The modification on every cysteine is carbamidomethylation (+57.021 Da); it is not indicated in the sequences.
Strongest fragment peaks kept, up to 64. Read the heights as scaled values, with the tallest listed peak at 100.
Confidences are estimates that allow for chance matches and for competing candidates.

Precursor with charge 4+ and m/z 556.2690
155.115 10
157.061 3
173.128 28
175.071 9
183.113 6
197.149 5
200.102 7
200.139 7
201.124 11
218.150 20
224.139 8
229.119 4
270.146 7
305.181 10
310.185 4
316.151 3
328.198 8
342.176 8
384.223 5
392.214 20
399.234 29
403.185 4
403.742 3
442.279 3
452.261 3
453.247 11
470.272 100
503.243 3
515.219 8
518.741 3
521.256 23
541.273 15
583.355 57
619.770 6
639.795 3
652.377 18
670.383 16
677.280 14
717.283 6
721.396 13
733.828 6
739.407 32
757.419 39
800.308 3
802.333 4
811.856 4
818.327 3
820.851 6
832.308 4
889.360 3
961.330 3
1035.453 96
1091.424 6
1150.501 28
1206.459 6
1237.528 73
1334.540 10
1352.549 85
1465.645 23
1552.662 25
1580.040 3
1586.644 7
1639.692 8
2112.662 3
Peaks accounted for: 218.15 is y2; 305.18 is y3; 392.21 is y4; 521.26 is y5; 1035.45 is y9; 1150.50 is y10; 1237.53 is y11; 1352.55 is y12; 1465.65 is y13; 1552.66 is y14; 1639.69 is y15; 200.14 is b2; 328.20 is b3; 399.23 is b4; 470.27 is b5; 583.36 is b6; 670.38 is b7; 757.42 is b8; 201.12 is y2-NH3; 503.24 is y5-H2O; 1334.54 is y12-H2O; 183.11 is b2-NH3; 310.19 is b3-H2O; 452.26 is b5-H2O; 453.25 is b5-NH3; 652.38 is b7-H2O; 739.41 is b8-H2O; 442.28 is a5; 157.06 is int. SS-H2O; 175.07 is int. SS; 200.10 is int. AQ; 229.12 is int. LD; 316.15 is int. SLD; 342.18 is int. AQAA; 384.22 is int. QAAL; 515.22 is int. N[Deamidated]NRE
Likeliest peptide: KAQAALSSLDSN[Deamidated]NREDESSAK
How sure: likely, 65%
Not ruled out: KAQAALSSLDSNN[Deamidated]REDESSAK (unlikely, 30%)
Same sequence; the site is what is uncertain.
Source protein: Nascent polypeptide-associated complex subunit alpha-like UBA domain-containing protein (SMACR_04835, A0A8S8ZVA1) | Neutral mass: 2221.047 Da

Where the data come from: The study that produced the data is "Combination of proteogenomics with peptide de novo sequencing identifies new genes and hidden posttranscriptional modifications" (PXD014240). The material is from Sordaria macrospora. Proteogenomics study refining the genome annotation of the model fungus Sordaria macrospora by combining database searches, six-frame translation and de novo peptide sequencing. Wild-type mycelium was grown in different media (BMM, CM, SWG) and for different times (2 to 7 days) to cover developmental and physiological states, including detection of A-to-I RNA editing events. Experimental condition: strain: R19027 (wild type); genotype: wild type; genome: PRJNA391581; material: mycelium; time: 7 days; medium: BMM liquid medium; method: trypsin digestion, pH 8. The proteins were cleaved with trypsin.